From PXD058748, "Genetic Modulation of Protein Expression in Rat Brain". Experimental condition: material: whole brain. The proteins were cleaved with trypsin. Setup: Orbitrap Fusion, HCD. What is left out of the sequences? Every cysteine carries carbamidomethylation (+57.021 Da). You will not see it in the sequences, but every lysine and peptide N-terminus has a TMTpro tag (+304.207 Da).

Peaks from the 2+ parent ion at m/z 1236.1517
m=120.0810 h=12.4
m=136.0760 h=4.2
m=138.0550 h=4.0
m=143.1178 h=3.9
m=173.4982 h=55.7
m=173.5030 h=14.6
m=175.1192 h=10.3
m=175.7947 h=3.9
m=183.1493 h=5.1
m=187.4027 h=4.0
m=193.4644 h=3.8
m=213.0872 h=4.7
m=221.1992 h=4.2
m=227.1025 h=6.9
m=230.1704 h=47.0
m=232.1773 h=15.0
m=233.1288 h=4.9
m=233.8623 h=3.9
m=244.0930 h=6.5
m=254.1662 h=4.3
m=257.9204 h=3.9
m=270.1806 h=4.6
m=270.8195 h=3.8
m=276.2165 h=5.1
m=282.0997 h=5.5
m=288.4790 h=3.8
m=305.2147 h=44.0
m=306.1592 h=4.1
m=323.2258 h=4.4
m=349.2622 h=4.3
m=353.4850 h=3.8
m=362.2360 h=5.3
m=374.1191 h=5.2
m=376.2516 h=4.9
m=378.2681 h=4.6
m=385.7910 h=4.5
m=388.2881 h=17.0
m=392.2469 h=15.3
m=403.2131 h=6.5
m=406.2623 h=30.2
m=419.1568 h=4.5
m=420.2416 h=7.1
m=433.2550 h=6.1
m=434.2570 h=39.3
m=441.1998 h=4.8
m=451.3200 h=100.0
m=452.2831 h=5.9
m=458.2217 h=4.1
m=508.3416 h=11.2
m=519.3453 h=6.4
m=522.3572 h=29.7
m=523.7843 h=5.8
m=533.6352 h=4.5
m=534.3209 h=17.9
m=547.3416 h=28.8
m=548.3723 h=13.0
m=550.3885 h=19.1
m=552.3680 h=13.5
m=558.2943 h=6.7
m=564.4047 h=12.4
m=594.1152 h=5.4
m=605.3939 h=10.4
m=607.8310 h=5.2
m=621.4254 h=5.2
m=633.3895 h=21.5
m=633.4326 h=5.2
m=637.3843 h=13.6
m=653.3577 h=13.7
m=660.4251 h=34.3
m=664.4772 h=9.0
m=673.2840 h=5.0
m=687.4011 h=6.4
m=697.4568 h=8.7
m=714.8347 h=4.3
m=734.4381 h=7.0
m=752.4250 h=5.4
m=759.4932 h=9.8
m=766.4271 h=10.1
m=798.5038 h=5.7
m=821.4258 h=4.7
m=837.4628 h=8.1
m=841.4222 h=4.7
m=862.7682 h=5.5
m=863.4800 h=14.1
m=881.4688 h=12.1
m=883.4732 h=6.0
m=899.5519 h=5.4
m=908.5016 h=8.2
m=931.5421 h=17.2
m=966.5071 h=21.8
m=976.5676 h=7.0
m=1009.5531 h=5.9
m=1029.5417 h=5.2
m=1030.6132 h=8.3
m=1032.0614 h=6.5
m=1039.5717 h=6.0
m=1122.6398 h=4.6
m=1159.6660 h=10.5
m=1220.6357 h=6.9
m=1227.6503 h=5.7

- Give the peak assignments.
  y1 +K at 451.3200 | y2 +A at 522.3572 | y3 +D at 637.3843 | y4 +E at 766.4271 | y5 +A at 837.4628 | y6 +A at 908.5016 | y7 +T at 1009.5531 | y8 +L at 1122.6398 | b1 +T at 406.2623 | b2 +Q at 534.3209 | b3 +V at 633.3895 | b4 +T at 734.4381 | b5 +E at 863.4800 | b6 +L at 976.5676 | b8 +ED at 1220.6357 | a1 at 378.2681 | a3 at 605.3939 | parent-NH3(2+) at 1227.6503 | int(EDE) at 374.1191 | int(QVTE) at 458.2217 | intact tag at 305.2147

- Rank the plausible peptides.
  TQVTELEDELTAAEDAK [very high]

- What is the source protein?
  Myosin heavy chain 14 (Myh14, A0A8I6A9A3), residues 1608 to 1624.

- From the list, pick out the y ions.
  y1, y2, y3, y4, y5, y6, y7 and y8.

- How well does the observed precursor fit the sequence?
  We calculate m/z 1236.1541, so the error is -1.9 ppm.